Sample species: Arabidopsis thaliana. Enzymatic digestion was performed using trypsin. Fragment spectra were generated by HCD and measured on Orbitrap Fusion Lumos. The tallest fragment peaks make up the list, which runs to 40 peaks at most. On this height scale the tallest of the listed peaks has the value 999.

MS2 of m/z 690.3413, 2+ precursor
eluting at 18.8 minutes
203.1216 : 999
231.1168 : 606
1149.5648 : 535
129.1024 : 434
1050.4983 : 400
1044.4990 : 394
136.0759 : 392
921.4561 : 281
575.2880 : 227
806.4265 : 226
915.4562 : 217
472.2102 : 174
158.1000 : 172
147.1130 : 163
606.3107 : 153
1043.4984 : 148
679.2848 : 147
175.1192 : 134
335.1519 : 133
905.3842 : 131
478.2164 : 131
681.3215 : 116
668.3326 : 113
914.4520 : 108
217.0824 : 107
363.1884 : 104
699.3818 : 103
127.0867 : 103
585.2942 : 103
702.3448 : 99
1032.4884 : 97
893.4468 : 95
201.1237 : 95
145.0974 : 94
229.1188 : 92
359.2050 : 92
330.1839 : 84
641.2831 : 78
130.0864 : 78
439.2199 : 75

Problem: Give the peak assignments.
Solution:
ion	m/z
y1-H2O	129.1024
y1-NH3	130.0864
y1	147.1130
int(SL)	201.1237
a2	203.1216
int(SE)	217.0824
int(VE)	229.1188
b2	231.1168
b3	330.1839
y3	363.1884
y4	478.2164
y10 2+	575.2880
y5	606.3107
y7	806.4265
y8	921.4561
y9-H2O	1032.4884
y9	1050.4983
y10	1149.5648

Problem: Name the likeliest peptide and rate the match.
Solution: MVVEDSLKDSEK (very strong, 99%)

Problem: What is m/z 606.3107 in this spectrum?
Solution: What appears at m/z 606.3107 is y5, namely the last 5 residues (KDSEK), charge 1+.

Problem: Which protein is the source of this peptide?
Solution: Peroxisomal and mitochondrial division factor 2 (PMD2, Q9SHJ6), residues 235 to 246; it is shared, with other genes numbering 3.